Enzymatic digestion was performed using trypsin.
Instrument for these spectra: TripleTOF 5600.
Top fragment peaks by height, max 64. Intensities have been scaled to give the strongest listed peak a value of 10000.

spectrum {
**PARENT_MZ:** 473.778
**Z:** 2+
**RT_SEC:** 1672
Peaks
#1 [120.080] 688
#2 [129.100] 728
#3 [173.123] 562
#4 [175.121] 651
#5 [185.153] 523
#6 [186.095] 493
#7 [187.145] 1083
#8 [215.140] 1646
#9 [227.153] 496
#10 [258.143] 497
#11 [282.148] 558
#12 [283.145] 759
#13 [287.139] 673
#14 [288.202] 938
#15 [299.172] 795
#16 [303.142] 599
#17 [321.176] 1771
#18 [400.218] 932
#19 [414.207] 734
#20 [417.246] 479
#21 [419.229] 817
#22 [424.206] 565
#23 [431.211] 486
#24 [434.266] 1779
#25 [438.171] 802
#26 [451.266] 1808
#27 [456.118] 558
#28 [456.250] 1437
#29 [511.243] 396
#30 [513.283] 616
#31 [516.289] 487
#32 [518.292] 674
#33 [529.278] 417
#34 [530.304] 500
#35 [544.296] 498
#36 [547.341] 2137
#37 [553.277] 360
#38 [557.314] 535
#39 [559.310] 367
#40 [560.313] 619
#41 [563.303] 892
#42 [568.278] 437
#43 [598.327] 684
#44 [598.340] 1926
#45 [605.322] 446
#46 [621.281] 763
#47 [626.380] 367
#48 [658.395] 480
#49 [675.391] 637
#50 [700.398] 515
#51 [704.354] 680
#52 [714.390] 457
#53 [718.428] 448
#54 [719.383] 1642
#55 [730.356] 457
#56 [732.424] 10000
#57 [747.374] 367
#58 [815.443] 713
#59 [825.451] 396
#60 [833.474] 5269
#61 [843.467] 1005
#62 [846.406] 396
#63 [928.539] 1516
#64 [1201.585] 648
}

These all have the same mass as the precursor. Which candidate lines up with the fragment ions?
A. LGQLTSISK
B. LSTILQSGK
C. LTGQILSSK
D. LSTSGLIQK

Pick C, LTGQILSSK. Series b and y, matched ions: 4 for A, 3 for B, 10 for C and 3 for D.

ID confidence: 99%
Annotated peaks: 321.176 y3, 434.266 y4, 547.341 y5, 675.391 y6, 732.424 y7, 833.474 y8, 417.246 y8++, 215.140 b2, 400.218 b4, 626.380 b6, 187.145 a2, 299.172 int GQI